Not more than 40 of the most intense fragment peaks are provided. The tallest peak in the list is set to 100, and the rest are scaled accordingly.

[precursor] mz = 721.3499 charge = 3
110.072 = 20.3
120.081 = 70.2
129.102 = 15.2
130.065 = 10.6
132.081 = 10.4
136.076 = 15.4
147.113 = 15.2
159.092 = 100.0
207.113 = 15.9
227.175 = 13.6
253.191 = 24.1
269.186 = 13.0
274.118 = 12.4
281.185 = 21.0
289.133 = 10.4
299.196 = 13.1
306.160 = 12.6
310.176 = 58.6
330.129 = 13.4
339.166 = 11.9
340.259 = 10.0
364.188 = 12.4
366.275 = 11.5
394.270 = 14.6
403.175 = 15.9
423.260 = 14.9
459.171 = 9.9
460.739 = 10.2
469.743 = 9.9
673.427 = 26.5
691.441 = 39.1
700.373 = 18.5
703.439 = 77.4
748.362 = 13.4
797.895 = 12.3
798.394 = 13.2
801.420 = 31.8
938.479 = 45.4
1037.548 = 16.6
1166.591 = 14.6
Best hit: FSWFVDDVEVHTAQTQPR, 90%
Modifications: none | Elemental formula: C98H140N26O30 | Calculated mass: 2161.0229 Da | Precursor error: +2.3 ppm | Matched intensity: 50% | Neutral mass: 2161.028 Da | Specificity: one end was not made by the enzyme | Order taken from the database: F1-F4, D6-V8, A13-R18
Identified fragments: 110.072 H immonium, 120.081 F immonium, 159.092 W immonium, 207.113 a2+, 274.118 SW internal, 330.129 VDD internal, 403.175 b3-H2O+, 459.171 DDVE internal, 460.739 y8-H2O++, 469.743 y8++, 700.373 y6+, 748.362 y13++, 797.895 y14++, 798.394 y14++ 13C, 801.420 y7+, 938.479 y8+, 1037.548 y9+, 1166.591 y10+

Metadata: Organism(s): Drosophila melanogaster. Enzymatic digestion was performed using trypsin. The spectra come from Q Exactive, and fragmentation was by HCD.